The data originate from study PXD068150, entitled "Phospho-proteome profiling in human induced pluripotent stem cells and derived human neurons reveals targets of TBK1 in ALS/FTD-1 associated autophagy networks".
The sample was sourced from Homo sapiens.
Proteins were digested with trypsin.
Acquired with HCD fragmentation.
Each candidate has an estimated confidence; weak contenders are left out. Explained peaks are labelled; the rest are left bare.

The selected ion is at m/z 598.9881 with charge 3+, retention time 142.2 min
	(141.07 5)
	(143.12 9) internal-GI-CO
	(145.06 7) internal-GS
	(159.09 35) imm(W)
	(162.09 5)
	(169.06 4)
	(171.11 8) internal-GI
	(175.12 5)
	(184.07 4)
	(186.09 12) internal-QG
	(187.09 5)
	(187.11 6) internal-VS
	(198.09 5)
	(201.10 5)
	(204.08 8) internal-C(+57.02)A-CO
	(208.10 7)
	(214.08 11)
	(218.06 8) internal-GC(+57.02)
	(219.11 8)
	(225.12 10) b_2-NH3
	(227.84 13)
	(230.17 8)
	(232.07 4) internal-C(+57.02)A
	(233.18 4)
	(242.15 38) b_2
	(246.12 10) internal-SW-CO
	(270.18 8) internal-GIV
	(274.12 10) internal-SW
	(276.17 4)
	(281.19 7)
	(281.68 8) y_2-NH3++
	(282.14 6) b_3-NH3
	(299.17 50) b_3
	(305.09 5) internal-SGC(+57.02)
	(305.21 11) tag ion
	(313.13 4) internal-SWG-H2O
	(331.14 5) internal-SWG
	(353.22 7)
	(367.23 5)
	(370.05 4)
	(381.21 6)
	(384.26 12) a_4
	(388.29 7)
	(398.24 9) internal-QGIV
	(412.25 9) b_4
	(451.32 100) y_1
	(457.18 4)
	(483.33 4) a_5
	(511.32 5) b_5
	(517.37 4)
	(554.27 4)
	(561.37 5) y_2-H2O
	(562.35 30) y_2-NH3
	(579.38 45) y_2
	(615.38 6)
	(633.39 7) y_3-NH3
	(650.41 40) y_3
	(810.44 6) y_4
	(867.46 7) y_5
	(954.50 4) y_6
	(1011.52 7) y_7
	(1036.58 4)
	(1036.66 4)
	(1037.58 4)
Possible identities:
* LQGIVSWGSGC(+57.02)AQK(+304.21) (prob. 0.99)
Mods: carbamidomethylation on C11 and a TMTpro tag on K14
Elemental formula: C72[13C]7H128N20[15N]2O23S
Precursor mass error: +0.3 ppm
Bonds covered: 11 of 13
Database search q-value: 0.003
Observed mass: 1793.942 Da